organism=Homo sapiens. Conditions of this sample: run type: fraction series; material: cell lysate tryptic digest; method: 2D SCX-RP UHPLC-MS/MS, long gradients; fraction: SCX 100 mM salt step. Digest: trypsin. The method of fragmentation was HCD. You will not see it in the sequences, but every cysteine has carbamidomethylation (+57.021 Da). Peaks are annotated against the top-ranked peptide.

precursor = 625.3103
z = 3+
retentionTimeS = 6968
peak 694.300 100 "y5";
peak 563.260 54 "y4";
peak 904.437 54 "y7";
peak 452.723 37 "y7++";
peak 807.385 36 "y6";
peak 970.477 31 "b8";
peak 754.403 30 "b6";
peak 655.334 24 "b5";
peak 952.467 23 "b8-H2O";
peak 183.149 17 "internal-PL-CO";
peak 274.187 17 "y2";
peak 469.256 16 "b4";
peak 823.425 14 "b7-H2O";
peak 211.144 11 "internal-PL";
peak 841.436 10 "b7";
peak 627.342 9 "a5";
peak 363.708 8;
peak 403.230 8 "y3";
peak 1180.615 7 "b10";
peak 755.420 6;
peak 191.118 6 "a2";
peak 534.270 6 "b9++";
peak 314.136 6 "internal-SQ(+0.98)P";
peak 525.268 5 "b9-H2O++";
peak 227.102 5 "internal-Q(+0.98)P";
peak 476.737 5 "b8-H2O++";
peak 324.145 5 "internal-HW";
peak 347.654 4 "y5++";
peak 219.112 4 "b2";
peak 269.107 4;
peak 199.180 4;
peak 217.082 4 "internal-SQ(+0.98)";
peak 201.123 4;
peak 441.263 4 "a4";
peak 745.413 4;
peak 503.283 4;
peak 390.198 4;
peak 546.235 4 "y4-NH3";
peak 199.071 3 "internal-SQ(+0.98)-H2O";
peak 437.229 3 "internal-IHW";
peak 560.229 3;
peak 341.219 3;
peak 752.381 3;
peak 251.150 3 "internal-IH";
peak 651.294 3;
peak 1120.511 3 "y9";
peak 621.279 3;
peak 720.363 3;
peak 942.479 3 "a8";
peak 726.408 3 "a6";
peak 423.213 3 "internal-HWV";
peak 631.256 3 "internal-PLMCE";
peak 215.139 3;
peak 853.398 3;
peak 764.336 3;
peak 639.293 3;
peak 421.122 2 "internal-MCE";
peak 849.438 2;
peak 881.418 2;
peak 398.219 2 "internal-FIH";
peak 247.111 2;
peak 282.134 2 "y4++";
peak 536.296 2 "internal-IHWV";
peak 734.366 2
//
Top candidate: AFIHWVSQ(+0.98)PLMCEVR (99%)
Modified residues: deamidation on Q8
Formula: C85H128N22O22S2
Theoretical neutral mass: 1872.9015 Da
Mass error: +4.0 ppm
Intensity explained: 89%
From protein: Glutamine--tRNA ligase (QARS1, P47897)
Protein's organism: Homo sapiens
Measured neutral mass: 1872.909 Da